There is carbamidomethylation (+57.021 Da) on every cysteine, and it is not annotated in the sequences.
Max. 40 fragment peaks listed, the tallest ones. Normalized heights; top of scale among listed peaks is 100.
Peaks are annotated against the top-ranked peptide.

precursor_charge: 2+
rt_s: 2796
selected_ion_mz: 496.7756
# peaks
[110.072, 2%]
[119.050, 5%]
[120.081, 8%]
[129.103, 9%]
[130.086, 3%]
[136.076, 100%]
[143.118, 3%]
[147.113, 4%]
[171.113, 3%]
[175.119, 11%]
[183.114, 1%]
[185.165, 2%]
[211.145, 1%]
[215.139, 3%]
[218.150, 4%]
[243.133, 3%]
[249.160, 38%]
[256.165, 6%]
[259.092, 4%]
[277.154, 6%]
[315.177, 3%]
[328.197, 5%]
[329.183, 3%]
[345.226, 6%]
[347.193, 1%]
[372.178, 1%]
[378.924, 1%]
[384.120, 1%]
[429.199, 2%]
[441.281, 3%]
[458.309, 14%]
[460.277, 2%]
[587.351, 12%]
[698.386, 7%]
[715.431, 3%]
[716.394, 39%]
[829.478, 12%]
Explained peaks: 136.076 -> Imm-Y | 143.118 -> internal IG-CO | 171.113 -> internal IG | 175.119 -> y1 | 215.139 -> internal LE-CO | 243.133 -> internal LE | 249.160 -> a2 | 259.092 -> internal EE | 277.154 -> b2 | 328.197 -> y3-NH3 | 345.226 -> y3 | 372.178 -> internal LEE | 429.199 -> internal EEIG | 441.281 -> y4-NH3 | 458.309 -> y4 | 587.351 -> y5 | 698.386 -> y6-H2O | 716.394 -> y6 | 829.478 -> y7
Peptide call: YLEEIGIR
P(correct): 99%
Molecular formula: C45H73N11O14 | Precursor mass error: +2.8 ppm | Intensity explained: 82% | Cleavages seen: 6 of 7 | Residues whose order the peaks leave open: G6-I7

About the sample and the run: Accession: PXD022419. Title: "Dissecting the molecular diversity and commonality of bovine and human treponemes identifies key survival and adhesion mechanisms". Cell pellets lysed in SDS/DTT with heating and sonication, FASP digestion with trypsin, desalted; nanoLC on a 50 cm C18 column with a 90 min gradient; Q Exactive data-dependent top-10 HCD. Sample details: material: cell pellet. Digestion of the proteins employed trypsin. Measured on Q Exactive.